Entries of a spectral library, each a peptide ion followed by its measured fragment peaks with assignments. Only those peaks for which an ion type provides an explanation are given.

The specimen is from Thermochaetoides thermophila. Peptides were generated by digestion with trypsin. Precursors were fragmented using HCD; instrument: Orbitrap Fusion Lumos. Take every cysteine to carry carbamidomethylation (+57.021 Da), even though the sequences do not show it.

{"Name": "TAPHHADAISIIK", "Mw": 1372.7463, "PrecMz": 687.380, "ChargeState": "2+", "peak_list": [[260.197, 34, "y2"], [372.178, 13, "int. PHH"], [407.203, 11, "b4"], [460.313, 16, "y4"], [484.282, 23, "y9²⁺"], [492.238, 41, "b10-H2O²⁺"], [501.244, 17, "b10²⁺"], [548.781, 10, "b11-H2O²⁺"], [552.811, 34, "y10²⁺"], [592.332, 15, "y11-H2O²⁺"], [601.338, 100, "y11²⁺"], [644.432, 11, "y6"], [759.460, 12, "y7"], [801.363, 16, "b8"], [830.498, 47, "y8"], [914.448, 20, "b9"], [967.556, 84, "y9"], [983.468, 41, "b10-H2O"], [1001.478, 29, "b10"], [1096.552, 28, "b11-H2O"], [1104.614, 18, "y10"], [1114.563, 19, "b11"]]}
Probability correct: 99%

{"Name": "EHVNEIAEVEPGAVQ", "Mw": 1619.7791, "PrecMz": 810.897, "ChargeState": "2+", "peak_list": [[226.118, 57, "int. PGA"], [237.134, 9, "int. HV"], [246.144, 51, "y2"], [249.098, 13, "b2-H2O"], [267.108, 15, "b2"], [325.186, 71, "int. PGAV"], [366.177, 12, "b3"], [471.256, 100, "y5"], [480.219, 17, "b4"], [591.252, 43, "b5-H2O"], [609.263, 54, "b5"], [704.335, 13, "b6-H2O"], [722.347, 46, "b6"], [775.372, 16, "b7-H2O"], [793.380, 52, "b7"], [904.421, 18, "b8-H2O"], [922.426, 70, "b8"], [1003.492, 14, "b9-H2O"], [1021.495, 72, "b9"], [1150.536, 96, "b10"], [1375.659, 15, "b13"], [1474.716, 13, "b14"]]}
Probability correct: 99%